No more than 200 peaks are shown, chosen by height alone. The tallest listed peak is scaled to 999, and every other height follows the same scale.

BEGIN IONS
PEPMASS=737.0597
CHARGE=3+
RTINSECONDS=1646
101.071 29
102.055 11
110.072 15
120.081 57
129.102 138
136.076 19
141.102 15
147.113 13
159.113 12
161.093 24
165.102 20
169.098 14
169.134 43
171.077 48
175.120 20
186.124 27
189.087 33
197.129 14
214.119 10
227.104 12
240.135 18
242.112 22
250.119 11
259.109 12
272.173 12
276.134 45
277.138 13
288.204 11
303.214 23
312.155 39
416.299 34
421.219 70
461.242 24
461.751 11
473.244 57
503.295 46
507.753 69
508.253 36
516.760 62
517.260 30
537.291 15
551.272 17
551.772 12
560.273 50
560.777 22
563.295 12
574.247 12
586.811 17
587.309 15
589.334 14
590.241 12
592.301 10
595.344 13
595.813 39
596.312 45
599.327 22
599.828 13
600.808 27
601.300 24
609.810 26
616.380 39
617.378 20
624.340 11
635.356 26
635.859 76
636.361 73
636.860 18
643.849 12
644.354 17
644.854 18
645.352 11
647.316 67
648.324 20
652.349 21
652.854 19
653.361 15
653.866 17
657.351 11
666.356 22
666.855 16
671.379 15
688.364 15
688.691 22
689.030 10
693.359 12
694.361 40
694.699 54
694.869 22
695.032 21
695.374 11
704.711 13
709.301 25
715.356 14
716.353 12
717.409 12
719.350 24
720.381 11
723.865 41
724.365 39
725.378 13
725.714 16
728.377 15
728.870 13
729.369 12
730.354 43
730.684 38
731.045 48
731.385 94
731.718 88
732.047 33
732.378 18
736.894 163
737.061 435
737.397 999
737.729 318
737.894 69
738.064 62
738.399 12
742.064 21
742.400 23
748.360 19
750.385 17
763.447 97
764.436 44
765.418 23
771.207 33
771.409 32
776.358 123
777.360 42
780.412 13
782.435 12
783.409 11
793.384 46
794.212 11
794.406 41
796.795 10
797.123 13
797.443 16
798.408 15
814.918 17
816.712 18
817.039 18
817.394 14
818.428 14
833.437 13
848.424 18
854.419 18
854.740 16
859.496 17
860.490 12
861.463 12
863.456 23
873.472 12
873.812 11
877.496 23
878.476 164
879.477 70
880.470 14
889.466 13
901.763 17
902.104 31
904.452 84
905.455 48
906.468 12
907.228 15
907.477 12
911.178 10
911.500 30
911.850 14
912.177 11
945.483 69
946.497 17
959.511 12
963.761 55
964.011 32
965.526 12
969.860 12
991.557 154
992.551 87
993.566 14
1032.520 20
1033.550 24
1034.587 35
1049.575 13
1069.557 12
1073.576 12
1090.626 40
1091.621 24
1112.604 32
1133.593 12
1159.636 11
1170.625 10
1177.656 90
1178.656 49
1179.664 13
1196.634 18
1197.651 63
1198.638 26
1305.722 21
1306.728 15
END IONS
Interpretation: RYTPEEKQSVLDFIAERK, probability 0.99
Error: +1.5 ppm
Bond coverage: 14 of 17
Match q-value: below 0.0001
Taxon: Akkermansia muciniphila
Residues whose order the peaks leave open: R1-T3, P4-E5
Explained peaks:
101.071: imm. Q
102.055: imm. E
120.081: imm. F
129.102: y1-H2O
136.076: imm. Y
147.113: y1
227.104: internal-PE
303.214: y2
421.219: b3
461.242: internal-FIAE
503.295: y4
507.753: b8-H2O^2
508.253: b8-H2O^2 M+1
516.760: b8^2
517.260: b8^2 M+1
551.272: b9-H2O^2
551.772: b9-H2O^2 M+1
560.273: b9^2
560.777: b9^2 M+1
589.334: y10^2
600.808: b10-H2O^2
601.300: b10-NH3^2
609.810: b10^2
616.380: y5
617.378: y5 M+1
644.354: y11-H2O^2
644.854: y11-NH3^2
645.352: y11-NH3^2 M+1
647.316: b5
648.324: b5 M+1
657.351: b11-H2O^2
666.356: b11^2
666.855: b11^2 M+1
715.356: b12-NH3^2
717.409: y12^2
723.865: b12^2
724.365: b12^2 M+1
731.385: precursor-NH3^3
731.718: precursor-NH3^3 M+1
732.047: precursor-NH3^3 M+2
732.378: precursor-NH3^3 M+3
737.061: precursor^3
737.397: precursor^3 M+1
737.729: precursor^3 M+2
738.064: precursor^3 M+3
748.360: a6
763.447: y6
776.358: b6
777.360: b6 M+1
878.476: y7
879.477: y7 M+1
889.466: b15^2
904.452: b7
905.455: b7 M+1
991.557: y8
1032.520: b8
1090.626: y9
1091.621: y9 M+1
1177.656: y10
1178.656: y10 M+1
1179.664: y10 M+2
1305.722: y11
1306.728: y11 M+1

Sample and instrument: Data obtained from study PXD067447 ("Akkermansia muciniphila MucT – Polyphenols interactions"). Derived from Akkermansia muciniphila ATCC BAA-835. Conditions of this sample: strain: MucT (ATCC BAA-835); material: cells; medium: basal medium; treatment: vehicle control; time: 12 h. Digestion protease: trypsin. Precursors were fragmented using HCD; instrument: Orbitrap Exploris 480.